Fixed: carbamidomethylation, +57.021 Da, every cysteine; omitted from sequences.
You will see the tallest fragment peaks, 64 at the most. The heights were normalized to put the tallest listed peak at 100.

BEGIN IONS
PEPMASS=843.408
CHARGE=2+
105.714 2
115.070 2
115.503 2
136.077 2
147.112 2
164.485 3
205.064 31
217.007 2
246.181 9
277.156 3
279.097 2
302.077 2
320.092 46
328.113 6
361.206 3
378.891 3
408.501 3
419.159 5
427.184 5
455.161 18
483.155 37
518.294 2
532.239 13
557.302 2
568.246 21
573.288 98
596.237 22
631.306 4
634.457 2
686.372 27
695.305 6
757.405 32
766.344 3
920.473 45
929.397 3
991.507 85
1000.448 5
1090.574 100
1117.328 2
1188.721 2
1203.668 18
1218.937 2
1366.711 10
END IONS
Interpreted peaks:
- 136.077: imm. Y
- 147.112: y1
- 205.064: b2
- 246.181: y2
- 277.156: internal YI
- 279.097: internal DY
- 302.077: b3-H2O
- 320.092: b3
- 328.113: internal PDD
- 361.206: y3
- 419.159: b4-CH4SO
- 427.184: internal PDDV
- 455.161: a4
- 483.155: b4
- 532.239: b5-CH4SO
- 568.246: a5
- 573.288: y5
- 596.237: b5
- 631.306: b6-CH4SO
- 686.372: y6
- 695.305: b6
- 757.405: y7
- 766.344: b7
- 920.473: y8
- 929.397: b8
- 991.507: y9
- 1000.448: b9
- 1090.574: y10
- 1203.668: y11
- 1366.711: y12
Rank 1: M[Oxidation]GDYIVAYALPDDVK (high)
Mods: oxidation on M1
Monoisotopic mass: 1684.8018 Da
Bonds covered: 12 of 14
From protein: Quinoprotein glucose dehydrogenase (gcd, P15877)
Location: 782-796
Protein's organism: Escherichia coli

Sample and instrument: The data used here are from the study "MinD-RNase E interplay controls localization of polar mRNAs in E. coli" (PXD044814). Organism(s): Escherichia coli. Sample details: strain: chi1488 (minicell-producing); material: minicells (cell poles); extract: anti-GFP pull-down of MS2-GFP-bound RNA, on-bead tryptic digest. Protein cleavage by trypsin. The experiment used Q Exactive Plus as its mass spectrometer. Fragment m/z values are singly charged equivalents where a charge could be assigned, and as recorded otherwise.